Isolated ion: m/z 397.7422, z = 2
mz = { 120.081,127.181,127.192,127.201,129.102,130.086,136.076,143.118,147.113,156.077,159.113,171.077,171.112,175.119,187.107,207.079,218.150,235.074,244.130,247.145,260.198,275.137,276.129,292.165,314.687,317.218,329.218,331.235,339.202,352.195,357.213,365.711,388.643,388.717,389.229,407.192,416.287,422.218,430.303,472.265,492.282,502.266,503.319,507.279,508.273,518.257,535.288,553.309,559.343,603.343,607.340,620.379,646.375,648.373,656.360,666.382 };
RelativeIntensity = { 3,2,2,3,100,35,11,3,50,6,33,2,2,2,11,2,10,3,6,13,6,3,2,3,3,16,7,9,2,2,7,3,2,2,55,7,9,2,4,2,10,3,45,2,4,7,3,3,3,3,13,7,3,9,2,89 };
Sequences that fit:
  KYSVGIK (0.99)
Modifications: none; Chemical formula: C37H63N9O10; Calculated monoisotopic mass: 793.4698 Da; Error: +0.1 ppm; Matched intensity: 79%; Bond coverage: 6 of 6; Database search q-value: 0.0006
Peak assignments: 147.113 y1; 260.198 y2; 317.218 y3; 416.287 y4; 503.319 y5; 666.382 y6; 292.165 b2; 535.288 b5; 648.373 b6; 129.102 y1-18; 130.086 y1-17; 275.137 b2-17; 518.257 b5-17; 620.379 a6; 389.229 prec-17(2+); 143.118 internal-GI-28; 159.113 internal-SV-28; 171.112 internal-GI; 187.107 internal-SV; 244.130 internal-SVG; 357.213 internal-SVGI; 407.192 internal-YSVG; 136.076 imm(Y)
Likely interfering peptide: M[Oxidation]SEVIAK [z=2] - 218.150 y2; 235.074 b2; 331.235 y3; 430.303 y4; 559.343 y5; 646.375 y6

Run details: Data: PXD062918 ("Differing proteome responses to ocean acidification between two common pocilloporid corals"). Source organism: Stylophora pistillata. Recorded for this sample: material: whole body tissue; treatment: seawater pCO2 ~480 ppm (control); time: 62 days; medium: seawater at 28 C; method: Q Exactive HF, label-free. Digestion was done with trypsin. Precursor fragmentation: HCD.